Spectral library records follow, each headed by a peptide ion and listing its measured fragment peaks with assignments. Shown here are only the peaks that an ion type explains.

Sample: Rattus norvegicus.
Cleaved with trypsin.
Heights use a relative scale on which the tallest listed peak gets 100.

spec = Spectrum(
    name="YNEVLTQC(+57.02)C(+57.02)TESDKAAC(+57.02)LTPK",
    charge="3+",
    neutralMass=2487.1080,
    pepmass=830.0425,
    peakList={101.07: (7, "immonium Q"), 101.11: (3, "immonium K"), 102.06: (5, "immonium E"), 129.10: (18, "y1-H2O"), 130.09: (5, "y1-NH3"), 133.04: (9, "immonium C(cam)"), 136.08: (100, "immonium Y"), 147.11: (14, "y1"), 185.16: (3, "internal VL-CO"), 187.14: (3, "internal LT-CO"), 197.13: (5, "internal LT-H2O"), 201.12: (7, "internal EV-CO"), 211.11: (1, "internal EV-H2O"), 212.10: (3, "internal TQ-H2O"), 213.16: (4, "internal VL"), 215.14: (4, "internal LT"), 216.10: (5, "internal NE-CO"), 226.08: (7, "internal NE-H2O"), 226.15: (12, "y2-H2O"), 227.14: (2, "y2-NH3"), 229.12: (7, "internal EV"), 230.11: (10, "internal TQ"), 244.09: (18, "internal NE"), 244.17: (61, "y2"), 250.12: (7, "a2"), 261.09: (19, "b2-NH3"), 278.11: (49, "b2"), 289.10: (3, "internal QC(+57.02)"), 303.11: (2, "internal AAC(+57.02)"), 321.07: (5, "internal C(+57.02)C(+57.02)"), 325.15: (3, "internal NEV-H2O"), 325.19: (3, "internal LTQ-H2O"), 343.16: (11, "internal NEV"), 343.20: (2, "internal LTQ"), 345.21: (11, "y3"), 357.16: (2, "internal C(+57.02)LT-H2O"), 375.17: (2, "internal C(+57.02)LT"), 379.16: (3, "a3"), 389.15: (2, "b3-H2O"), 390.13: (12, "b3-NH3"), 407.15: (37, "b3"), 422.12: (2, "internal C(+57.02)C(+57.02)T"), 440.29: (2, "y4-H2O"), 478.23: (2, "a4"), 489.19: (4, "b4-NH3"), 506.22: (4, "b4"), 618.33: (5, "y5"), 689.36: (5, "y6"), 760.41: (5, "y7"), 820.85: (4, "y14++"), 875.88: (2, "y15-H2O++"), 876.37: (5, "y15-NH3++"), 884.88: (2, "y15++"), 888.50: (4, "y8"), 926.40: (2, "y16-H2O++"), 935.41: (6, "y16++"), 982.94: (2, "y17-H2O++"), 991.95: (4, "y17++"), 1003.52: (3, "y9"), 1090.55: (5, "y10"), 1219.60: (4, "y11"), 1320.65: (5, "y12"), 1480.67: (3, "y13"), 1640.71: (5, "y14")}
)
Reliability: 99%